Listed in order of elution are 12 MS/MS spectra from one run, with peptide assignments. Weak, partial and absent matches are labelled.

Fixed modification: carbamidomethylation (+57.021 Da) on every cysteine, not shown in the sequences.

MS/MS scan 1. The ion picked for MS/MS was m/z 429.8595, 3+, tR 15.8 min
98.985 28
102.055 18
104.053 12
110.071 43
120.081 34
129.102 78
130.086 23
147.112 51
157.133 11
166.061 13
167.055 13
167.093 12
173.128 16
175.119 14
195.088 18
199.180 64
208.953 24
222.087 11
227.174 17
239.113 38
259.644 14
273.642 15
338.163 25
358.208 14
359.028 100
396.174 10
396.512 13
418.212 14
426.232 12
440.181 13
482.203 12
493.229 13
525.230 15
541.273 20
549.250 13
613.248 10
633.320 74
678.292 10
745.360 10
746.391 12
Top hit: THLGHEMM(ox)GMK
Confidence: low
Other candidates: THLGHEMMGM(ox)K - low; THLGHEM(ox)MGMK - very low
Annotation, taking the likeliest candidate: 147.112 is y1, 613.248 is y5, 440.181 is y7^2, 525.230 is y9^2, 396.174 is y10^3, 239.113 is b2, 273.642 is b5^2, 338.163 is b6^2, 129.102 is y1-18, 130.086 is y1-17, 418.212 is y4-64, 549.250 is y5-64, 678.292 is y6-64, 493.229 is y9-64^2, 102.055 is Imm-E, 104.053 is Imm-M, 110.071 is Imm-H, 396.512 is y10^3 M+1

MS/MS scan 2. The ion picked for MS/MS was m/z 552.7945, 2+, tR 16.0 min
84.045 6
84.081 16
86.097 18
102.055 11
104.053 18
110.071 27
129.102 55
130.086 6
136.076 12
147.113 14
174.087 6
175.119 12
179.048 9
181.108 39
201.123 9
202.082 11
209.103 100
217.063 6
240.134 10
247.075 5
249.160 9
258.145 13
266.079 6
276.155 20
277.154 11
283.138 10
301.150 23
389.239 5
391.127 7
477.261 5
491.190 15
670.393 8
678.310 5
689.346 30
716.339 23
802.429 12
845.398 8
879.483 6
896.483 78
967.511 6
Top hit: HAPETPTPVR
Confidence: high
Annotation: 175.119 is y1, 670.393 is y6, 896.483 is y8, 967.511 is y9, 209.103 is b2, 716.339 is b7-18, 181.108 is a2, 84.045 is Imm-E-18, 102.055 is Imm-E, 110.071 is Imm-H

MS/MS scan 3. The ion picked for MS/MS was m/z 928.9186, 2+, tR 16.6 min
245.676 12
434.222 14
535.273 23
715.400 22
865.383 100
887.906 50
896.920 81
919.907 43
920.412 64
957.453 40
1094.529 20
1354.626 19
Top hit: EAMGVM(ox)QHHDAVTGTEK
Confidence: low
Other candidates: EAM(ox)GVMQHHDAVTGTEK - very low
Annotation, taking the likeliest candidate: 434.222 is y4, 535.273 is y5, 957.453 is y9, 1094.529 is y10, 896.920 is p-64^2, 919.907 is p-18^2, 920.412 is p-17^2

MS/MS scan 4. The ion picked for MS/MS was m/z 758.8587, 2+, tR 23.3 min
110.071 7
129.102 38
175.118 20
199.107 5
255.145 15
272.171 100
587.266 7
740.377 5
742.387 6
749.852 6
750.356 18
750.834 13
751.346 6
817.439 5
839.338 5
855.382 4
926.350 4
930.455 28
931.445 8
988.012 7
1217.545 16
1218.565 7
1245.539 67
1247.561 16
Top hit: GMQGGRPGGGFGGEPR
Confidence: high
Annotation: 175.118 is y1, 272.171 is y2, 930.455 is y10, 587.266 is b6, 855.382 is b10, 1245.539 is b14, 255.145 is y2-17, 1217.545 is a14, 749.852 is p-18^2, 750.356 is p-17^2

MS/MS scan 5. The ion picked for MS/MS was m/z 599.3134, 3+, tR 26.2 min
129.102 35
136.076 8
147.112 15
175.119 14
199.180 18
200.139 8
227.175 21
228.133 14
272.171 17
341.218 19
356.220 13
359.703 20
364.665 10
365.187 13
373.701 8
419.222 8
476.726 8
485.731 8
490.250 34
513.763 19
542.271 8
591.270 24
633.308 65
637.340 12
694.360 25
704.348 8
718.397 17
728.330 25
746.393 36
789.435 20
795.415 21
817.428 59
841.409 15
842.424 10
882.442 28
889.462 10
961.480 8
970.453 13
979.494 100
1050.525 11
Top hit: GRFGTNIAPSTGGGGYKR
Confidence: high
Annotation: 175.119 is y1, 637.340 is y6, 694.360 is y7, 795.415 is y8, 882.442 is y9, 979.494 is y10, 490.250 is y10^2, 1050.525 is y11, 633.308 is b6, 746.393 is b7, 373.701 is b7^2, 817.428 is b8, 961.480 is y10-18, 365.187 is b7-17^2, 718.397 is a7, 789.435 is a8, 200.139 is int NI-28, 228.133 is int NI, 136.076 is Imm-Y
Another precursor seems to contribute: LLELHGDGGSAK [z=2] - 147.112 is y1, 227.175 is b2, 356.220 is b3, 419.222 is y5, 591.270 is y7, 728.330 is y8, 841.409 is y9, 970.453 is y10

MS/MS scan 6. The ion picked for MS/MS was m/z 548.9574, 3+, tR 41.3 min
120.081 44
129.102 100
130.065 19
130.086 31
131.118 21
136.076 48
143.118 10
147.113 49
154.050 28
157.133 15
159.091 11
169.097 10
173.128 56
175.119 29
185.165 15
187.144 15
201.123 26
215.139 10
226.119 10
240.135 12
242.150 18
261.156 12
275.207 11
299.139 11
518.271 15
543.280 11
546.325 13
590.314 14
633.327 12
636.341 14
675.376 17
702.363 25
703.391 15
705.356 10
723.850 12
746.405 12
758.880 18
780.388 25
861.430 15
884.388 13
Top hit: LQWEKDVAEAAEKK
Confidence: high
Annotation: 147.113 is y1, 275.207 is y2, 546.325 is y5, 746.405 is y7, 702.363 is y12^2, 242.150 is b2, 129.102 is y1-18, 130.086 is y1-17, 543.280 is p-17^3, 159.091 is Imm-W

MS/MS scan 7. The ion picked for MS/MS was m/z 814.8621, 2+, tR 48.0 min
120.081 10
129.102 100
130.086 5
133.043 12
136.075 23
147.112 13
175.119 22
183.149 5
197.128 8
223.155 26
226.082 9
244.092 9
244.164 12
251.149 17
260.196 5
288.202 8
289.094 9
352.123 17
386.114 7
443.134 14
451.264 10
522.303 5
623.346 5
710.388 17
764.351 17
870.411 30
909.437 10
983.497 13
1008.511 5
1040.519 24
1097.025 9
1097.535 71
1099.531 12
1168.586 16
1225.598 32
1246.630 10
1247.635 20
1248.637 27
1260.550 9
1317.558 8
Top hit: ENCGAGGLCSTAYLR
Confidence: very high
Annotation: 175.119 is y1, 288.202 is y2, 451.264 is y3, 522.303 is y4, 623.346 is y5, 710.388 is y6, 870.411 is y7, 983.497 is y8, 1040.519 is y9, 1097.535 is y10, 1168.586 is y11, 1225.598 is y12, 244.092 is b2, 226.082 is b2-18, 386.114 is b3-18, 443.134 is b4-18, 289.094 is int CGA, 133.043 is Imm-C(cam), 136.075 is Imm-Y

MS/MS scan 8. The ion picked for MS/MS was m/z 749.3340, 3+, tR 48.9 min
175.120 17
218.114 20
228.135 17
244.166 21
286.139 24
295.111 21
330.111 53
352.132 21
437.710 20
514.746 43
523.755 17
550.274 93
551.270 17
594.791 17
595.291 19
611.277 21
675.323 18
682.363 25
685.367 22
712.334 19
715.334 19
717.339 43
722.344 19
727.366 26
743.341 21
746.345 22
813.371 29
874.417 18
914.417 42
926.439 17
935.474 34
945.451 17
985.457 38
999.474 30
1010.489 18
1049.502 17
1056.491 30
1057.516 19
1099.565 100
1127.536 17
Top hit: QAM(ox)LCILAENCDEPM(ox)YKK
Confidence: low
Annotation: 682.363 is y5, 926.439 is y7, 330.111 is b3-17, 715.334 is b6-18, 743.341 is p-18^3

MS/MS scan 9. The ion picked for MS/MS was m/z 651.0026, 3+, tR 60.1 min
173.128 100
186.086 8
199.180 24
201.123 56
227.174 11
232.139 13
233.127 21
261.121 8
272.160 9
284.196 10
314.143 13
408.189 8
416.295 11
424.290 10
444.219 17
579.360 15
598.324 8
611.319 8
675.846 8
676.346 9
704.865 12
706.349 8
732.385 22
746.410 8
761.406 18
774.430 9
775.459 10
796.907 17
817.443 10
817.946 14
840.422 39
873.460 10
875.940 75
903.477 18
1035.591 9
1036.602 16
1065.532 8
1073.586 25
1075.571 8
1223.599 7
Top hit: SLASEIERPVYGLQCTK
Confidence: very high
Annotation: 408.189 is y3, 706.349 is y6, 1065.532 is y9, 611.319 is y10^2, 675.846 is y11^2, 732.385 is y12^2, 796.907 is y13^2, 840.422 is y14^2, 875.940 is y15^2, 201.123 is b2, 272.160 is b3, 173.128 is a2, 676.346 is y11^2 M+1
Another precursor seems to contribute: IIGIEGTAISTPK [z=2] - 227.174 is b2, 284.196 is b3, 774.430 is y8, 903.477 is y9, 1073.586 is y11

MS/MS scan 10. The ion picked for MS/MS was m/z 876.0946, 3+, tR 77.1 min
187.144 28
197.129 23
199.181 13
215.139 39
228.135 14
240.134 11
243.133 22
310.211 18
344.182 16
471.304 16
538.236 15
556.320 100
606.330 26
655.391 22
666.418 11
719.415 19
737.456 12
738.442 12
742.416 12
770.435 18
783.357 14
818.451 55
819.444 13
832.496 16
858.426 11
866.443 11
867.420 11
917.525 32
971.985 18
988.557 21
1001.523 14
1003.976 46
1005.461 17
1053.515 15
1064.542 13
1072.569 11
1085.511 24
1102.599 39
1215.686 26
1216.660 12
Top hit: ITLEYPDEDDDKCTVIIALM(ox)QK
Confidence: high
Annotation: 606.330 is y5, 719.415 is y6, 832.496 is y7, 1003.976 is y17^2, 1085.511 is y18^2, 215.139 is b2, 1053.515 is y18-64^2, 197.129 is b2-18, 310.211 is b3-18, 187.144 is a2, 344.182 is int TLE

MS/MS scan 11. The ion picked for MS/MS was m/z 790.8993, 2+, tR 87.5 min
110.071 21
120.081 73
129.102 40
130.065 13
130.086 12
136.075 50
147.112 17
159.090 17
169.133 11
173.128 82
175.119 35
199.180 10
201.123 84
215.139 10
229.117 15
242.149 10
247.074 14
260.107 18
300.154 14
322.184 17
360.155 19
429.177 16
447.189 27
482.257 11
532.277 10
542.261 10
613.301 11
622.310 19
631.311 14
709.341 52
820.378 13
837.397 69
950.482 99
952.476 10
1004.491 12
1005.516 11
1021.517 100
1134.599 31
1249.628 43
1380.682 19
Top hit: SLMDLALQSNWFR
Confidence: very high
Annotation: 175.119 is y1, 322.184 is y2, 622.310 is y4, 709.341 is y5, 837.397 is y6, 950.482 is y7, 1021.517 is y8, 1134.599 is y9, 1249.628 is y10, 1380.682 is y11, 201.123 is b2, 447.189 is b4, 631.311 is b6, 820.378 is y6-17, 1004.491 is y8-17, 429.177 is b4-18, 542.261 is b5-18, 613.301 is b6-18, 173.128 is a2, 229.117 is int DL, 242.149 is int LQ, 247.074 is int MD, 300.154 is int DLA, 360.155 is int LMD, 120.081 is Imm-F, 159.090 is Imm-W

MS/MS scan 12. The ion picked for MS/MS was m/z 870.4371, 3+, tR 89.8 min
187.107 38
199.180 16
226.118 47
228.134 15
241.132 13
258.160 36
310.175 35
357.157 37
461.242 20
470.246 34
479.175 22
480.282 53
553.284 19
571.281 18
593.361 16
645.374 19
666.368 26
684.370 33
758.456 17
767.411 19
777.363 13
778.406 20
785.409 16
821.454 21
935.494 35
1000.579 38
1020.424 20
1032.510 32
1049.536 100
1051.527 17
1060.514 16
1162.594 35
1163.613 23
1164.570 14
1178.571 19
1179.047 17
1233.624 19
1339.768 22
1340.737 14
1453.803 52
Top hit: DVPQMITITFDDAINNNNIGLYK
Confidence: high
Annotation: 310.175 is y2, 480.282 is y4, 593.361 is y5, 821.454 is y7, 935.494 is y8, 1049.536 is y9, 1032.510 is y9-17, 187.107 is a2, 357.157 is int PQM, 470.246 is int PQMI, 479.175 is int TFDD, 684.370 is int PQMITI

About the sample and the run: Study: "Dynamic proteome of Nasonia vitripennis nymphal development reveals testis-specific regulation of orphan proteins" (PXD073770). The biological source of the sample is Nasonia vitripennis. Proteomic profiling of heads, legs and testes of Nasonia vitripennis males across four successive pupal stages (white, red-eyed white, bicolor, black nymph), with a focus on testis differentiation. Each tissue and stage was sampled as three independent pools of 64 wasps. Cleavage enzyme: trypsin. Instrument | Q Exactive HF.